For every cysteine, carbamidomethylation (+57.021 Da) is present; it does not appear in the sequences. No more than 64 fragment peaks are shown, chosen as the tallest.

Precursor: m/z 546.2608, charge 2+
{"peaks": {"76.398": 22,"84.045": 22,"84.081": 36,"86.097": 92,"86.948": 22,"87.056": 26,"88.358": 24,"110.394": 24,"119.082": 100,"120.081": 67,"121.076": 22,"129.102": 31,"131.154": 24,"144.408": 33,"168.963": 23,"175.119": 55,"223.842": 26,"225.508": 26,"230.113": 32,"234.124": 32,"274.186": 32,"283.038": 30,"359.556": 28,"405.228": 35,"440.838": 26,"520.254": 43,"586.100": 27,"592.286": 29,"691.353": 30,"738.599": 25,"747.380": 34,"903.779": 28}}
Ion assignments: 84.045 = imm Q-NH3 | 86.097 = imm L/I | 87.056 = imm N | 175.119 = y1 | 230.113 = b2 | 274.186 = y2 | 405.228 = y3 | 520.254 = y4 | 747.380 = y6
Peptide call: TQDNIDMVR
Certainty: very strong
Not ruled out: none found
Modifications: none | Calculated monoisotopic mass: 1090.5077 Da | Precursor error: -0.6 ppm | Explained intensity: 34% | Cleavages seen: 6 of 8 | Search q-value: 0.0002 | Protein: Prothrombin (f2, A0A671UFW5) | Species: Sparus aurata | Residues whose order the peaks leave open: T1-Q2, N4-I5

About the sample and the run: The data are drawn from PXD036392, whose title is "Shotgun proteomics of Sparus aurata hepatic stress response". Taxon: Sparus aurata. The sample: material: liver; trial: net handling; time: 45 days. enzyme=trypsin. MS instrument: Q Exactive.